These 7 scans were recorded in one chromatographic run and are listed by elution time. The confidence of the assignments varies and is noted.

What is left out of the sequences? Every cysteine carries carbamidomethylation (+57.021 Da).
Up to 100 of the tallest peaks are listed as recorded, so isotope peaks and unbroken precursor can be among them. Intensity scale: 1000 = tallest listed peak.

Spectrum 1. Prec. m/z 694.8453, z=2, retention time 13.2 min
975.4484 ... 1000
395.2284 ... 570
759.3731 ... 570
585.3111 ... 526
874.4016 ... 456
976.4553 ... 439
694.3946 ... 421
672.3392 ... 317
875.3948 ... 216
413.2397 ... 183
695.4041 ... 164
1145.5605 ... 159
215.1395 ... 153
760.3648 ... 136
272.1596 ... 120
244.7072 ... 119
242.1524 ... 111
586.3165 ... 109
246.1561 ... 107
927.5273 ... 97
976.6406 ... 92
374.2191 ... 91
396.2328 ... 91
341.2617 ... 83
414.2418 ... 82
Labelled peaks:
246.1561  y2 +AR
374.2191  y3 +Q
585.3111  y5 +PN
672.3392  y6 +S
759.3731  y7 +S
874.4016  y8 +D
975.4484  y9 +T
1145.5605  y10 +K[Acetyl]
413.2397  b3 +ELK[Acetyl]
395.2284  b3-H2O
215.1395  a2
272.1596  int K[Acetyl]T
396.2328  b3-H2O iso1
414.2418  b3 iso1
586.3165  y5 iso1
976.4553  y9 iso1
Leading candidate: ELK[Acetyl]TDSSPNQAR selected as M+1 [99%]
Modifications: acetylation on K3 | Matched intensity: 78% | Cleavages seen: 8 of 11 | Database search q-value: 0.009

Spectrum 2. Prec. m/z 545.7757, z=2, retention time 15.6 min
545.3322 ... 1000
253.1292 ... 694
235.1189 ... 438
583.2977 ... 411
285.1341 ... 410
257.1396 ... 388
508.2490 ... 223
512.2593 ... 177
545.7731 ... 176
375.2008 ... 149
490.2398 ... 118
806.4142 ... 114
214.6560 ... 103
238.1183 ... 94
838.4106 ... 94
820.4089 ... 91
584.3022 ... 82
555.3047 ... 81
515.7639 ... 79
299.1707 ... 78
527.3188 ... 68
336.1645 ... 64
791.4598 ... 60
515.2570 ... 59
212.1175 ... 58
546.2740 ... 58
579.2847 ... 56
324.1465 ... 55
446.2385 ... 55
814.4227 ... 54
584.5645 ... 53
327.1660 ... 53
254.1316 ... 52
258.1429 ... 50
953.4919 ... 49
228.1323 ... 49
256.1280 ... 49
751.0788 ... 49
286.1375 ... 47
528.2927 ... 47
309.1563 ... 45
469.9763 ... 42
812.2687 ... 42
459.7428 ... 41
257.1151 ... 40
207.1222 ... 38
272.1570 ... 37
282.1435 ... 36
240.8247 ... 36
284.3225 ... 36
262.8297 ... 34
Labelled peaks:
253.1292  y2 +PH
508.2490  y5 +PGT
579.2847  y6 +A
375.2008  y7²⁺ +K[Acetyl]
806.4142  y8 +G
953.4919  y9 +F
285.1341  b2 +HF
512.2593  b4 +GK[Acetyl]
583.2977  b5 +A
838.4106  b8 +PGT
235.1189  y2-H2O
336.1645  y3-H2O
490.2398  y5-H2O
324.1465  b3-H2O
820.4089  b8-H2O
257.1396  a2
555.3047  a5
545.7731  precursor²⁺
228.1323  int GK[Acetyl]
238.1183  int PGT-H2O
256.1280  int PGT
299.1707  int GK[Acetyl]A
327.1660  int APGT
446.2385  int FGK[Acetyl]A
254.1316  y2 iso1
258.1429  a2 iso1
286.1375  b2 iso1
546.2740  precursor²⁺ iso1
584.3022  b5 iso1
Leading candidate: HFGK[Acetyl]APGTPH [99%]
Modifications: acetylation on K4 | Precursor mass error: +1.2 ppm | Matched intensity: 68% | Cleavages seen: 6 of 9 | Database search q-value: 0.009

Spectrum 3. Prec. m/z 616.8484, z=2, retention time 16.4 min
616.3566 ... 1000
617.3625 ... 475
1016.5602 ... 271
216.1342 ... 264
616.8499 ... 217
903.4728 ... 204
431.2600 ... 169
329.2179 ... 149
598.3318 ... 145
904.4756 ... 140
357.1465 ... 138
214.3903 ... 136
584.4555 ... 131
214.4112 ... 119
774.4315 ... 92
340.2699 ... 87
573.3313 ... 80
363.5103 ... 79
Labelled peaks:
431.2600  y3 +K[Acetyl]NK
774.4315  y6 +TEI
903.4728  y7 +E
1016.5602  y8 +I
216.1342  b2 +SK
329.2179  b3 +I
904.4756  y7 iso1
Leading candidate: SKIETEIK[Acetyl]NK selected as M+1 [75%]; or SKIETEIKNK[Acetyl] selected as M+1 [10%]
Same sequence; the site is what is uncertain.

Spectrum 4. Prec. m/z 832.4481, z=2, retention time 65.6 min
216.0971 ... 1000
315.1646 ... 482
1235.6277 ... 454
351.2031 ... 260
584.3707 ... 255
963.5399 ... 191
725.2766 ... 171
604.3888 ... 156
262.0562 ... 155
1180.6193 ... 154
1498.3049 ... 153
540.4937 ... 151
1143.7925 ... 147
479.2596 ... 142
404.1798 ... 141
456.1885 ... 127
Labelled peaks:
351.2031  y3 +GFK
479.2596  y4 +Q
963.5399  y8
1235.6277  y11 +SNA
216.0971  b2 +SQ
315.1646  b3 +V
Leading candidate: SQVISNAK[Acetyl]NTVQGFK selected as M+1 [90%]
Modifications: acetylation on K8 | Matched intensity: 61% | Cleavages seen: 6 of 14 | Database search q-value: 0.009

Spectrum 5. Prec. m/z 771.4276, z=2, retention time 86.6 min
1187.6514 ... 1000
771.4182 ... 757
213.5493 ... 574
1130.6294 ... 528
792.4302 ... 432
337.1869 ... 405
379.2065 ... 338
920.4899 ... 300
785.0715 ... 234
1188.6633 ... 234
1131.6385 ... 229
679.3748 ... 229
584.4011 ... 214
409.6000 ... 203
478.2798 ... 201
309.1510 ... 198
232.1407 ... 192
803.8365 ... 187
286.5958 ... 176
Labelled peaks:
232.1407  y2 +GR
379.2065  y3 +F
478.2798  y4 +V
792.4302  y7 +SVQ
920.4899  y8 +Q
1130.6294  y10 +PL
1187.6514  y11 +G
679.3748  y12²⁺ +K[Acetyl]
337.1869  b3-H2O
771.4182  precursor²⁺
1131.6385  y10 iso1
1188.6633  y11 iso1
Leading candidate: PSK[Acetyl]GPLQSVQVFGR [99%]
Modifications: acetylation on K3 | Precursor mass error: +2.9 ppm | Matched intensity: 73% | Cleavages seen: 8 of 13 | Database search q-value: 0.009

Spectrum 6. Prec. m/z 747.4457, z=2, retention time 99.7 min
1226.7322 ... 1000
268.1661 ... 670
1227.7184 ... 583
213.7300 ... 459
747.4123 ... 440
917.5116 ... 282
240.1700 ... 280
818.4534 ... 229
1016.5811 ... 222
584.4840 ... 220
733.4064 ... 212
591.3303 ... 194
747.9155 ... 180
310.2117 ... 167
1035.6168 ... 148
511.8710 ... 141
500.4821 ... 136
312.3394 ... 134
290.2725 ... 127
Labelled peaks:
591.3303  y5
818.4534  y7 +QV
917.5116  y8 +V
1016.5811  y9 +V
1226.7322  y11 +PL
268.1661  b2 +PK[Acetyl]
240.1700  a2
310.2117  int PLV
Leading candidate: PK[Acetyl]PLVVQVPTFAR [90%]
Modifications: acetylation on K2 | Precursor mass error: +0.2 ppm | Matched intensity: 52% | Cleavages seen: 5 of 12 | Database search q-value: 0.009

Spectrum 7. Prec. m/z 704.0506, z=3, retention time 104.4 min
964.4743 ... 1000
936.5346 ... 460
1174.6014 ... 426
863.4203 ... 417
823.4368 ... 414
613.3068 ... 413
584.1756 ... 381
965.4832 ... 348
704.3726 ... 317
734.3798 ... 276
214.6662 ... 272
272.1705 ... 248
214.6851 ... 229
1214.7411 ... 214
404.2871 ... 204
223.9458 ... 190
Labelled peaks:
272.1705  y2 +PR
734.3798  y6
863.4203  y7 +E
964.4743  y8 +T
1174.6014  y10 +PI
613.3068  b5
823.4368  b7 +PI
936.5346  b8 +L
965.4832  y8 iso1
Leading candidate: FK[Acetyl]HASPILPITEFSDIPR [90%]
Modifications: acetylation on K2 | Precursor mass error: +1.9 ppm | Matched intensity: 69% | Cleavages seen: 7 of 17 | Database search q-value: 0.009

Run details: Organism of origin: Homo sapiens. Experimental condition: strain: HepG2; material: cells; health: hepatoblastoma; genotype: wild type; extract: lysine acetylation peptide enrichment (pan anti-Kac). Cleaved with trypsin. Acquired on Q Exactive HF with HCD.